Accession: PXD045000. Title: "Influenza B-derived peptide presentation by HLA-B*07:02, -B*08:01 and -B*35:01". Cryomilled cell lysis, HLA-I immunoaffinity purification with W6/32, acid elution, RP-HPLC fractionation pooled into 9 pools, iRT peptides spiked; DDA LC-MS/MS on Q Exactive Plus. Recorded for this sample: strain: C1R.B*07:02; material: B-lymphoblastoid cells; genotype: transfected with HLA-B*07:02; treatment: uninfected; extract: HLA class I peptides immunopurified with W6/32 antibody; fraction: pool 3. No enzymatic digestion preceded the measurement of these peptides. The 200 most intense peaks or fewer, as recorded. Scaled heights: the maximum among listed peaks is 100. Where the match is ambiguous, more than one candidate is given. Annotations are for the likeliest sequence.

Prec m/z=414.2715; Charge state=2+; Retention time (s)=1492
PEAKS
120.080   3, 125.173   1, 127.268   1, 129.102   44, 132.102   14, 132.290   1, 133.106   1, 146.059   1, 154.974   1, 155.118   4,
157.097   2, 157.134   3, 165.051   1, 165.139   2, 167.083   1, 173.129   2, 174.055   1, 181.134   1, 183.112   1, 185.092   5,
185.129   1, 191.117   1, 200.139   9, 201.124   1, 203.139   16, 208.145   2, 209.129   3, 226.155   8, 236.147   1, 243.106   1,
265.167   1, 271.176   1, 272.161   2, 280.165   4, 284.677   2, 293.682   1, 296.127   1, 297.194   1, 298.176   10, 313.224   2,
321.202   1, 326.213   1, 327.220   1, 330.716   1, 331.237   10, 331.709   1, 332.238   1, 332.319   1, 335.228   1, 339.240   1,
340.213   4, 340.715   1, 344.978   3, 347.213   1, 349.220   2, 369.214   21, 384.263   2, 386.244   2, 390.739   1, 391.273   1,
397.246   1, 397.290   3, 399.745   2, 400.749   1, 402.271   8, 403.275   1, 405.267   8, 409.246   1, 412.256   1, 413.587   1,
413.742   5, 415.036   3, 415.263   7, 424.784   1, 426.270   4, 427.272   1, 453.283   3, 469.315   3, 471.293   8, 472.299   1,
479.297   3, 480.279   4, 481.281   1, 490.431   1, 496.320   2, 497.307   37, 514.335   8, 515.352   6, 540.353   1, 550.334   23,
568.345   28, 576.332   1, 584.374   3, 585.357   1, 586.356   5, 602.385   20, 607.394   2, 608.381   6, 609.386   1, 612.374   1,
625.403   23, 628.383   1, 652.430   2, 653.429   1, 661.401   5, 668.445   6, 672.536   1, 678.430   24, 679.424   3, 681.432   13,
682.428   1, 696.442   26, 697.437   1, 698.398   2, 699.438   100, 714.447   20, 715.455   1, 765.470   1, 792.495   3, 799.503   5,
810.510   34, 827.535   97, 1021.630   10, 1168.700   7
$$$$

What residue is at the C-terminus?
L/I, that is, leucine or isoleucine.

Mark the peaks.
132.102 (y_1) | 133.106 (y_1 isotope) | 157.097 (int(PS-CO)) | 167.083 (int(PS-H2O)) | 173.129 (int(SL-CO)) | 183.112 (int(SL-H2O)) | 185.092 (int(PS)) | 185.129 (y_2-H2O) | 200.139 (int(AK)) | 201.124 (int(SL)) | 203.139 (y_2) | 208.145 (b_2-H2O) | 209.129 (b_2-NH3) | 226.155 (b_2) | 271.176 (int(AKA)) | 272.161 (int(SLA)) | 280.165 (int(PSL-H2O)) | 298.176 (int(PSL)) | 313.224 (y_3-H2O) | 331.237 (y_3) | 332.238 (y_3 isotope) | 340.213 (b_7-NH3++) | 340.715 (b_7-NH3++ isotope) | 369.214 (int(PSLA)) | 384.263 (y_4-H2O) | 402.271 (y_4) | 403.275 (y_4 isotope) | 405.267 (p-H2O++) | 409.246 (b_4-NH3) | 426.270 (b_4) | 427.272 (b_4 isotope) | 469.315 (a_5) | 479.297 (b_5-H2O) | 480.279 (b_5-NH3) | 481.281 (b_5-NH3 isotope) | 497.307 (b_5) | 515.352 (y_5) | 568.345 (int(PSLAKA)) | 584.374 (y_6-H2O) | 585.357 (y_6-NH3) | 602.385 (y_6) | 607.394 (b_6-H2O) | 608.381 (b_6-NH3) | 609.386 (b_6-NH3 isotope) | 625.403 (b_6) | 668.445 (a_7) | 678.430 (b_7-H2O) | 681.432 (y_7-H2O) | 696.442 (b_7) | 699.438 (y_7) | 827.535 (p)

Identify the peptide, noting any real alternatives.
1. KPSLAKAL, 0.99

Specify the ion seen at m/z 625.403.
m/z 625.403 is labelled b_6, which refers to the first 6 residues (KPSLAK), charge 1+.

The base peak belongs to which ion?
The peak at m/z 699.438 comes from y_7, that is, the last 7 residues (PSLAKAL), charge 1+.

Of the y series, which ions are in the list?
y1, y2, y3, y4, y5, y6 and y7.